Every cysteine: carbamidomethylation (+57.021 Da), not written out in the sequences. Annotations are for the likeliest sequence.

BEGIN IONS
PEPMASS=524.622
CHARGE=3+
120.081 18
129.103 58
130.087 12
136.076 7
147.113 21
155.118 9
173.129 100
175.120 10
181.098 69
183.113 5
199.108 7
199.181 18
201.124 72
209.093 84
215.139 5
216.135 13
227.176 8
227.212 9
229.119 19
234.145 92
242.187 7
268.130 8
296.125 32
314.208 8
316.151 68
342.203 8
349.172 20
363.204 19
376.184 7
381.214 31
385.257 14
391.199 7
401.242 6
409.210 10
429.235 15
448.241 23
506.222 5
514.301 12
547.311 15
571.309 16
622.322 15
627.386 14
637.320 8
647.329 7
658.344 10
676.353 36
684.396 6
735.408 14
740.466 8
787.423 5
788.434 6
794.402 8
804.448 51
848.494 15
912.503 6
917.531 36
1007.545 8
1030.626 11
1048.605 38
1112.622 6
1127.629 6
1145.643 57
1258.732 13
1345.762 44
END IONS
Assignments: 147.113 (y1); 234.145 (y2); 349.172 (y3); 448.241 (y4); 547.311 (y5); 676.353 (y6); 804.448 (y7); 917.531 (y8); 1030.626 (y9); 1145.643 (y10); 1258.732 (y11); 1345.762 (y12); 129.103 (y1-H2O); 130.087 (y1-NH3); 216.135 (y2-H2O); 658.344 (y6-H2O); 787.423 (y7-NH3); 1127.629 (y10-H2O); 209.093 (b2-H2O); 296.125 (b3-H2O); 409.210 (b4-H2O); 637.320 (b6-H2O); 1007.545 (b9-H2O); 199.108 (a2); 173.129 (SL-CO internal); 183.113 (SL-H2O internal); 199.181 (II-CO internal); 201.124 (SL internal); 227.176 (II internal); 229.119 (LD internal); 242.187 (IK internal); 316.151 (SLD internal); 342.203 (LDI internal); 429.235 (SLDI internal)
Putative peptide: EPSLDIIKEVVDSK (0.99)
Elemental formula: C69H118N16O25; Bond coverage: 12 of 13; Protein match: Biotin carboxylase (SMACR_09567, A0A8S8ZG96); Protein positions: 1060-1073; Protein's organism: Sordaria macrospora; Neutral mass: 1570.844 Da; Order not fixed by the main ion series: E1-P2

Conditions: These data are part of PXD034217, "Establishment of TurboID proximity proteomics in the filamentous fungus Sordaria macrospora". The sample was sourced from Sordaria macrospora. Protein cleavage by trypsin. Spectra from Q Exactive HF. Processing: isotope clusters collapsed and converted to charge 1; other peaks left as measured.